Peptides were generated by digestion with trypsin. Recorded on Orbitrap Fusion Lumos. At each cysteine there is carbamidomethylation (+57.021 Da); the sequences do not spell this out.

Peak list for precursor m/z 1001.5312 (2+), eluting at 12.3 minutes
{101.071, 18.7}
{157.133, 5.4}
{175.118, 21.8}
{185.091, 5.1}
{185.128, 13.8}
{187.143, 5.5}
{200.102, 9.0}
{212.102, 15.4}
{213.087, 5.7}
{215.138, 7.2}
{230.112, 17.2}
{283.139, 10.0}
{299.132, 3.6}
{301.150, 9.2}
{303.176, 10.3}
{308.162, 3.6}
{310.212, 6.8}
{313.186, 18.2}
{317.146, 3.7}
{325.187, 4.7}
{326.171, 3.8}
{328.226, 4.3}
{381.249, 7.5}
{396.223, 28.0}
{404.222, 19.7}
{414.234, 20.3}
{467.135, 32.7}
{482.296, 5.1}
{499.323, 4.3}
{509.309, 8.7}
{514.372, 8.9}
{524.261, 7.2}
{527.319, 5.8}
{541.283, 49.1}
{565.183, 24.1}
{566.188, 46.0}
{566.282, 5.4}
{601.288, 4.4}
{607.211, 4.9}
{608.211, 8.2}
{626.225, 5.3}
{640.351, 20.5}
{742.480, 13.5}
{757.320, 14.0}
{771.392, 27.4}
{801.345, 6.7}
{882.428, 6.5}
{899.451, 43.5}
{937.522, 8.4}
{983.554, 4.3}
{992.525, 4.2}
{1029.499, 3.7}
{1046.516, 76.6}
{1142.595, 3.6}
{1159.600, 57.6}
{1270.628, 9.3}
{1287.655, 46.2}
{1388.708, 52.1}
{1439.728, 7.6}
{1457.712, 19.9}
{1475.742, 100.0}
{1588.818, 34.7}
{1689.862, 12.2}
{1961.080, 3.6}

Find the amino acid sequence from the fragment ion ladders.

With m/z 1001.5312 and charge 2+, the precursor has a neutral mass of 2001.048 Da.

y ladder (C-terminus first), start = water + proton (19.018):
y1 175.118: +156.100 = R
y2 303.176: +128.058 = Q
y3 404.222: +101.046 = T
y4 541.283: +137.061 = H
y5 640.351: +99.068 = V
y6 771.392: +131.041 = M
y7 899.451: +128.059 = Q
y8 1046.516: +147.065 = F
y9 1159.600: +113.084 = L/I
y10 1287.655: +128.055 = Q
y11 1388.708: +101.053 = T
y12 1475.742: +87.034 = S
y13 1588.818: +113.076 = L/I
y14 1689.862: +101.044 = T
Mass difference, last y ion to MH+: 312.19 = a gap consistent with R + R

The b ladder begins at 1.007 (a proton) and is read from the N-terminus:
b2 185.128: +184.121 = perhaps A + L/I (order unknown)
b3 313.186: +128.058 = Q
b4 414.234: +101.048 = T
b5 527.319: +113.085 = L/I

What the steps support is {184.121}QTLSTQLFQMVHTQR; they leave the rest open. L = Leu or Ile.

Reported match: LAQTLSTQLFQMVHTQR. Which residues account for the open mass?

LA weighs 184.121, for the gap of 184.121.
Calculated mass 2001.047 Da; observed 2001.048 Da.

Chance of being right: 99%
Fragment ions: y12 (1475.742), y8 (1046.516), y9 (1159.600), y11 (1388.708), y4 (541.283), y10 (1287.655), y7 (899.451), y13 (1588.818), b4-H2O (396.223), y6 (771.392), y1 (175.118), y5 (640.351), b4 (414.234), y12-H2O (1457.712), y3 (404.222), imm(Q) (101.071), b3 (313.186), internal-QT (230.112), internal-QT-H2O (212.102), b2 (185.128), y14 (1689.862), y2 (303.176), internal-AQT-H2O (283.139), y10-NH3 (1270.628), internal-AQT (301.150), internal-AQ (200.102), b5-H2O (509.309), internal-TL (215.138), y4-NH3 (524.261), y7-NH3 (882.428), b5 (527.319), internal-TL-CO (187.143), a2 (157.133), a5 (499.323), p-H2O 2+ (992.525), y8-NH3 (1029.499), internal-STQ (317.146), internal-STQ-H2O (299.132)